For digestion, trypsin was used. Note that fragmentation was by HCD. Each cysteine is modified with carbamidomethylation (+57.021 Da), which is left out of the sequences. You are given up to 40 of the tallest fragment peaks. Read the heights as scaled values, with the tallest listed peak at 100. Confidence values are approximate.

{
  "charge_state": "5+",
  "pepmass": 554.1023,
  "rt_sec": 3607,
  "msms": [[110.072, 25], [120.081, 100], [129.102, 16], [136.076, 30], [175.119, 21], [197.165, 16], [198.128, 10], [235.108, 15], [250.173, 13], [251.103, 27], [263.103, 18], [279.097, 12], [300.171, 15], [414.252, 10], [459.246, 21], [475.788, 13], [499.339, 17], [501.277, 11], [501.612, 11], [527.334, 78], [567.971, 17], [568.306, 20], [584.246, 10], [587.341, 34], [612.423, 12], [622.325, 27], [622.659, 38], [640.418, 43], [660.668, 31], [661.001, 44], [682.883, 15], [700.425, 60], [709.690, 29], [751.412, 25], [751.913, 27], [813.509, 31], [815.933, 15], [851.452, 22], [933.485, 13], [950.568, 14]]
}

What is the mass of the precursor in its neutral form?
Applying (m/z − 1.00728) × 5 yields 2765.475 Da.

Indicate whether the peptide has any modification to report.
No reportable modification.

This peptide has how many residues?
Peptide length = 21 residues.

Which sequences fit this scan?
KVWLLFDYAEHDLWHIIKFHR
Estimated confidence: confident

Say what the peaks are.
imm. H 110.07 | imm. F 120.08 | imm. Y 136.08 | y1 175.12 | internal YA 235.11 | internal DY-CO 251.10 | internal FD 263.10 | internal DY 279.10 | internal WL 300.17 | b3 414.25 | y3 459.25 | y7(2+) 475.79 | a4 499.34 | y11(3+) 501.28 | y11(3+) M+1 501.61 | b4 527.33 | y13(3+) 567.97 | y13(3+) M+1 568.31 | y4 587.34 | a5 612.42 | y14(3+) 622.33 | y14(3+) M+1 622.66 | b5 640.42 | y15(3+) 660.67 | y15(3+) M+1 661.00 | y10(2+) 682.88 | y5 700.43 | y16(3+) 709.69 | y11(2+) 751.41 | y11(2+) M+1 751.91 | y6 813.51 | y12(2+) 815.93 | y13(2+) 851.45 | y7 950.57

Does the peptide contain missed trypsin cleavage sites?
Missed after K1 and K18; count 2.